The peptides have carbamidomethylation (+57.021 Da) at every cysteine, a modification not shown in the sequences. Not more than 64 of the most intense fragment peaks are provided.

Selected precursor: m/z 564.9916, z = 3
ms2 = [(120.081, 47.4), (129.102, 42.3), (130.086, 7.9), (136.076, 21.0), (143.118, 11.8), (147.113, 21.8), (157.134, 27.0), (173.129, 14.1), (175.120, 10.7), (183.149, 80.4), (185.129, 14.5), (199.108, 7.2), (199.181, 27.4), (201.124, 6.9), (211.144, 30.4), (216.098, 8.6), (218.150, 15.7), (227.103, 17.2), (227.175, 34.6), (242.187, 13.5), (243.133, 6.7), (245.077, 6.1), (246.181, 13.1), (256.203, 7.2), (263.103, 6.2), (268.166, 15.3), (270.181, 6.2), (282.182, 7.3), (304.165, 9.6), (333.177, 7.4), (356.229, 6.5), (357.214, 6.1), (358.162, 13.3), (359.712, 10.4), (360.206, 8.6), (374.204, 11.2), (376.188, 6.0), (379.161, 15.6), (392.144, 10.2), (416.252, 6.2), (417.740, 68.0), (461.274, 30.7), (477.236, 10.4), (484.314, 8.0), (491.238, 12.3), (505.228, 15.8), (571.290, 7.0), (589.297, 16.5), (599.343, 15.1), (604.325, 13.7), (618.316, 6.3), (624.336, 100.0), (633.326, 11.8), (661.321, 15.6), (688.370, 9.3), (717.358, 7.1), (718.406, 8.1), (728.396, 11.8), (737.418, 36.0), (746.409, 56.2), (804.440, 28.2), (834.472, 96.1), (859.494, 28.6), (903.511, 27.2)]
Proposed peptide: LKIEDFLPIYSQVK
Reliability: 99%
Modified residues: none
Precursor error: +1.9 ppm
Backbone bonds with an ion: 10 of 13
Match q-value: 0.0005
Order not shown by the fragments: L1-K2, I3-E4, S11-Q12
Identified fragments: 624.336 = y5 | 834.472 = y7 | 183.149 = int. LP-CO | 417.740 = y7 2+ | 746.409 = b6 | 120.081 = immonium F | 129.102 = y1-H2O | 737.418 = y6 | 461.274 = y4 | 211.144 = int. LP | 859.494 = b7 | 147.113 = y1 | 136.076 = immonium Y | 589.297 = int. PIYSQ | 505.228 = int. IEDF | 379.161 = int. YSQ | 599.343 = b5 | 242.187 = b2 | 358.162 = int. IED | 246.181 = y2 | 728.396 = b6-H2O | 392.144 = int. EDF | 688.370 = int. PIYSQV | 360.206 = y6-H2O 2+ | 216.098 = int. SQ | 484.314 = b4 | 130.086 = y1-NH3 | 243.133 = int. IE | 356.229 = y3-H2O | 263.103 = int. DF | 357.214 = y3-NH3 | 245.077 = int. ED | 376.188 = int. DFL

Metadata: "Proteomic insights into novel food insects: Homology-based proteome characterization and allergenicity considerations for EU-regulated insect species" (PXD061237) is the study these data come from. Recorded for this sample: material: dried whole insect powder. Peptides were produced with trypsin as the protease. The instrument was Q Exactive HF.